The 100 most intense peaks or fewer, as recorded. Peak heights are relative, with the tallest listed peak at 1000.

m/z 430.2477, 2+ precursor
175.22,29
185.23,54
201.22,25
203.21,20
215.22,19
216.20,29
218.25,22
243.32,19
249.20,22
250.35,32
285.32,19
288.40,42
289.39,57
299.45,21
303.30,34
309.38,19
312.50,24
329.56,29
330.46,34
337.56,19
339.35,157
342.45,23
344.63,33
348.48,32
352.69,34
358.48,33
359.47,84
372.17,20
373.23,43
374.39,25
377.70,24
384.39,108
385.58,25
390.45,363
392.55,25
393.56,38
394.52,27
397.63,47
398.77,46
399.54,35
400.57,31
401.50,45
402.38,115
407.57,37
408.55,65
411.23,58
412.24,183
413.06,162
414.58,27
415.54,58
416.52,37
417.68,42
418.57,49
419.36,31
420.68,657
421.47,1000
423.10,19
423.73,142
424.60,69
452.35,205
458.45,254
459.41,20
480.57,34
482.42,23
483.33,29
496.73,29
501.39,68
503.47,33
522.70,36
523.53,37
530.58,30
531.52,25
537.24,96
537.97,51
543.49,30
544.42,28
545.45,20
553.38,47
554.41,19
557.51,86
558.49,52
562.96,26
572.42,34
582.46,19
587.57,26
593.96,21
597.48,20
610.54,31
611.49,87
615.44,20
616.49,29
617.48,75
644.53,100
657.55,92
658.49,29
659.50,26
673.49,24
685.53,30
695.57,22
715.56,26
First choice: ALC(cam)RALR
Match probability: 55%
Precursor neutral mass: 858.481 Da
Assigned peaks:
175.22,y(1) +R
288.40,y(2) +L
359.47,y(3) +A
185.23,b(2) +AL
501.39,b(4) +C(cam)R
572.42,b(5) +A
685.53,b(6) +L
483.33,b(4)-H2O
657.55,a(6) or y(5)-H2O
421.47,prec-H2O^2

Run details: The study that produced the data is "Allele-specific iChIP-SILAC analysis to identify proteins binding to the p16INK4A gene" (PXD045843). The analysed material came from Homo sapiens. Sample conditions: strain: HCT116; material: cells; treatment: anti-FLAG immunoprecipitation (iChIP of p16INK4A locus). Proteolytic enzyme: trypsin. The spectra come from LTQ Orbitrap Velos, and fragmentation was by CID. Expect fragment mass errors of up to 0.5 m/z.